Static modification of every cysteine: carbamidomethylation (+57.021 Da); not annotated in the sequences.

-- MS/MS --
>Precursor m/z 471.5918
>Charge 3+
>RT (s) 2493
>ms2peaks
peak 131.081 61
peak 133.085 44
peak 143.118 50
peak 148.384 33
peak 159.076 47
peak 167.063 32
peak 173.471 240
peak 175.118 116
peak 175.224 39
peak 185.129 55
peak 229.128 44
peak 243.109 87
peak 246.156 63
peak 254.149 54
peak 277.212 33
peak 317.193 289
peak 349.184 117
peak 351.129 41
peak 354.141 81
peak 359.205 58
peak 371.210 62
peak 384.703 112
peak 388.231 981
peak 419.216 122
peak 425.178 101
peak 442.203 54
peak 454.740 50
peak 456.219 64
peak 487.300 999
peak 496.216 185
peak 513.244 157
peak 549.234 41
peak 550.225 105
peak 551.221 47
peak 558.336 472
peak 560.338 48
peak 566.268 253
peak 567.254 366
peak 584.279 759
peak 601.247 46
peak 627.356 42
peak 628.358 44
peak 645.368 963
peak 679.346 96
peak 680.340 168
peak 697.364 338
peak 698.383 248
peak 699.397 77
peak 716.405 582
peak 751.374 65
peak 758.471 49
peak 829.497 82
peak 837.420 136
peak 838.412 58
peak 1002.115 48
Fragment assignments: y1 175.12, y2 246.16, y3 317.19, y4 388.23, y5 487.30, y6 558.34, y7 645.37, y8 716.41, y9 829.50, b2 243.11, b4 442.20, b5 513.24, b6 584.28, b7 697.36, y2-NH3 229.13, y7-H2O 627.36, b3-NH3 354.14, b4-NH3 425.18, b5-NH3 496.22, b6-H2O 566.27, b6-NH3 567.25, b7-H2O 679.35, b7-NH3 680.34, b8-NH3 751.37, b9-H2O 837.42, b9-NH3 838.41, int. AS-CO 131.08, int. AS 159.08, int. AL 185.13
Proposed sequence: QNQAAALASAVAAAR [99%]
Elemental formula: C58H101N21O20; Theoretical neutral mass: 1411.7532 Da; Intensity explained: 80%; Bond coverage: 12 of 14; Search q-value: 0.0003; Source protein: GYF domain-containing protein (mpd2, B6K087); Position in protein: 657-671; Taxon: Schizosaccharomyces japonicus; Measured neutral mass: 1411.754 Da; Order not shown by the fragments: Q1-N2, Q3-A4

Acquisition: Sample organism: Schizosaccharomyces japonicus. Sample details: material: vegetative cells; genotype: Pab2-TurboID fusion; treatment: bait: Pab2-TurboID proximity labeling; extract: streptavidin enrichment of biotinylated proteins. Proteolysis was carried out with trypsin. MS instrument: Orbitrap Fusion | fragmentation: HCD.